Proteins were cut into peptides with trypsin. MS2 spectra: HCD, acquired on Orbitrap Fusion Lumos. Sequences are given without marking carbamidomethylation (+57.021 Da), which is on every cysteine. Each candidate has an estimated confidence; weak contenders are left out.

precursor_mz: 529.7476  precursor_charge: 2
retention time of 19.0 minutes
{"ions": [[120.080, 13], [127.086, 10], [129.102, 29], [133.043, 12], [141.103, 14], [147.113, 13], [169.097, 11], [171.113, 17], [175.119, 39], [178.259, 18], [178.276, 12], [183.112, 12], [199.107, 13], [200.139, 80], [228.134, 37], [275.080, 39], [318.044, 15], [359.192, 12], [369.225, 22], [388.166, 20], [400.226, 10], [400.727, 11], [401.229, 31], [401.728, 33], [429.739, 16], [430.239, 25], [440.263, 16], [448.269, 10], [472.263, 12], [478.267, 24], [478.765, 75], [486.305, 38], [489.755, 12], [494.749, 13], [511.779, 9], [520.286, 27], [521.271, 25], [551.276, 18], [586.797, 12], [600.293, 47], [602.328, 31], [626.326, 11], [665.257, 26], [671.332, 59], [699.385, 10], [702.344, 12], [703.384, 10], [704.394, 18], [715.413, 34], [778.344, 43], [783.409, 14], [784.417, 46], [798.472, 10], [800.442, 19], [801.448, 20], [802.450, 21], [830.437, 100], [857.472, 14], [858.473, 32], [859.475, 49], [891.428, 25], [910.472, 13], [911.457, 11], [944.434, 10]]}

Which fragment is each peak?
y1 +R	175.119
y3 +PP	369.225
y4 +A	440.263
y5 +C	600.293
y6 +A	671.332
y7 +L	784.417
b2 +CN	275.080
b3 +L	388.166
a1	133.043

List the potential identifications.
  CNLACAPPR (firm)

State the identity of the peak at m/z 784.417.
It is y7 at m/z 784.417: the last 7 residues (LACAPPR), charge 1+.

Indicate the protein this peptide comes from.
Large proline-rich protein BAG6 (Bag6, Q9Z1R2), residues 346 to 354.